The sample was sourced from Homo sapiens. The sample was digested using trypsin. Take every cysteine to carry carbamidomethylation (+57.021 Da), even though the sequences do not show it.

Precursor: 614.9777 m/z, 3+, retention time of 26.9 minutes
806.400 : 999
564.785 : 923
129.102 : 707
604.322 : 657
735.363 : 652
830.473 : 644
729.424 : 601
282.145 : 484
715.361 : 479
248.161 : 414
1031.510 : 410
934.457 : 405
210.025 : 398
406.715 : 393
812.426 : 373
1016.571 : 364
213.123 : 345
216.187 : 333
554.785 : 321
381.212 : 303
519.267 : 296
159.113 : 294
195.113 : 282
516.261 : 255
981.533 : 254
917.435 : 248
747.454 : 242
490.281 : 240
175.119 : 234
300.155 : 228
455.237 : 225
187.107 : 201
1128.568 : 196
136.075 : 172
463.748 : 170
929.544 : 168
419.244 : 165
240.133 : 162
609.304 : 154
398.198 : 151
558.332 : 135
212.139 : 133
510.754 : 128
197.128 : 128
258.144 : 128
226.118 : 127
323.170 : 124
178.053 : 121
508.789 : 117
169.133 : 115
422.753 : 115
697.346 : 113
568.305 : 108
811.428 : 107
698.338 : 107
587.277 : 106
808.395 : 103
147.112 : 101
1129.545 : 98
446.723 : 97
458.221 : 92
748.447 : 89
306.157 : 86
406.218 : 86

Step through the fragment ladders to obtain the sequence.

The precursor m/z of 614.9777 at charge 3+ translates to a neutral mass of 1841.911 Da.

y series from the C-terminal end, starting value H2O + H+ (19.018):
y1 175.119: +156.101 = R
y2 306.157: +131.038 = M
y3 419.244: +113.087 = L/I
y4 490.281: +71.037 = A
y5 604.322: +114.041 = N
y6 735.363: +131.041 = M
y7 806.400: +71.037 = A
y8 934.457: +128.057 = Q
y9 1031.510: +97.053 = P
y10 1128.568: +97.058 = P
Beyond the last y ion, up to the whole peptide (MH+): 714.35 = an unresolved gap

b-ion ladder, read starting at the N-terminus, from a single proton (1.007):
b2 258.144: +257.137 = perhaps E + K, or R + T (order unknown)
b? 715.361: +457.217 = an unresolved gap

From these steps alone: [257.137 Da][457.217 Da]PPQAMNALMR. Each L may be isoleucine.

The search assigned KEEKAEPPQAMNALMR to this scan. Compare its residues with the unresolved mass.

KE accounts for the 257.137 gap (calc. 257.138).
EKAE accounts for the 457.217 gap (calc. 457.217).
Calculated mass 1841.913 Da; observed 1841.911 Da.

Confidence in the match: 99%
Assignments: 175.12 y1 | 195.11 internal PP | 226.12 internal PQ | 240.13 b2-H2O | 258.14 b2 | 306.16 y2 | 323.17 internal PPQ | 398.20 b7-NH3++ | 406.72 b7++ | 419.24 y3 | 446.72 b8-NH3++ | 455.24 b8++ | 458.22 internal EEKA | 490.28 y4 | 510.75 b9-NH3++ | 516.26 y9++ | 519.27 b9++ | 554.79 b10++ | 564.79 y10++ | 568.31 b5-H2O | 604.32 y5 | 609.30 prec-NH3+++ | 697.35 b6-H2O | 698.34 b6-NH3 | 715.36 b6 | 735.36 y6 | 806.40 y7 | 917.44 y8-NH3 | 934.46 y8 | 1031.51 y9 | 1128.57 y10